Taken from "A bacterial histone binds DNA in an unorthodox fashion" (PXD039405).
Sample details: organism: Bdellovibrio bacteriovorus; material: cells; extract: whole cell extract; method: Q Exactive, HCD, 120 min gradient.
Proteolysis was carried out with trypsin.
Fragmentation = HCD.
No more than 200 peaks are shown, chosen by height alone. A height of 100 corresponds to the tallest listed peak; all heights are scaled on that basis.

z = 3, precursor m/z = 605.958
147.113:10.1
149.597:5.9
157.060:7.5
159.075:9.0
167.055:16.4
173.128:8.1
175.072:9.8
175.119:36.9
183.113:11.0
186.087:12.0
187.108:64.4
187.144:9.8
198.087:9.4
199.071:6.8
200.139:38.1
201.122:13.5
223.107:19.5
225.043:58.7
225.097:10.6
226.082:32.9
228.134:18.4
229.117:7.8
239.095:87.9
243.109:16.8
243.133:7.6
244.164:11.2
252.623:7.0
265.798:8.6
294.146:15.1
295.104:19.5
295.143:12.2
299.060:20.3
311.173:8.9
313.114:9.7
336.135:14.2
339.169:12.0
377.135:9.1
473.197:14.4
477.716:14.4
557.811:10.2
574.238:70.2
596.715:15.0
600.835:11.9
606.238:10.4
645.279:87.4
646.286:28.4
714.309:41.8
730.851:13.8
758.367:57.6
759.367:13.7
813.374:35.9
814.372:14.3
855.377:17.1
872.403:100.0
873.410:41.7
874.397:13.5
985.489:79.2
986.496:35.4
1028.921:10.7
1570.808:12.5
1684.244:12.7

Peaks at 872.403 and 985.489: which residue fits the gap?
The separation is 113.086, consistent with leucine or isoleucine (L/I) at residue mass 113.084.

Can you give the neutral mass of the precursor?
It is 1814.852 Da, since (m/z − 1.00728) × 3 gives that value.

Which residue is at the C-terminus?
Arginine, symbol R.

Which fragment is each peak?
872.40 y7 | 645.28 y5 | 985.49 y8 | 574.24 y4 | 758.37 y6 | 714.31 b7-H2O | 873.41 y7 iso1 | 200.14 NL-CO internal | 813.37 b8-H2O | 986.50 y8 iso1 | 226.08 b2-NH3 | 646.29 y5 iso1 | 228.13 NL internal | 855.38 y7-NH3 | 243.11 b2 | 473.20 y3 | 814.37 b8-H2O iso1 | 336.14 y2 | 730.85 y13^2 | 759.37 y6 iso1 | 201.12 LS internal | 339.17 b3-NH3 | 183.11 LS-H2O internal | 225.10 b2-H2O | 175.07 SS internal | 159.08 y1-NH3 | 173.13 LS-CO internal | 157.06 SS-H2O internal

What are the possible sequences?
QNLSSSDVLNLATHC[Carbamidomethyl]R[Deamidated]
Confidence: fairly high

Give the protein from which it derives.
Uncharacterized protein (Bd2795, Q6MJI2, Bdellovibrio bacteriovorus), residues 273 to 288.

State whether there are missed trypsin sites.
Missed sites: 0.

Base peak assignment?
Ion: y7. m/z: 872.403. Corresponds to the last 7 residues (NLATHCR), charge 1+.

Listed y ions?
y2, y3, y4, y5, y6, y7, y8 and y13.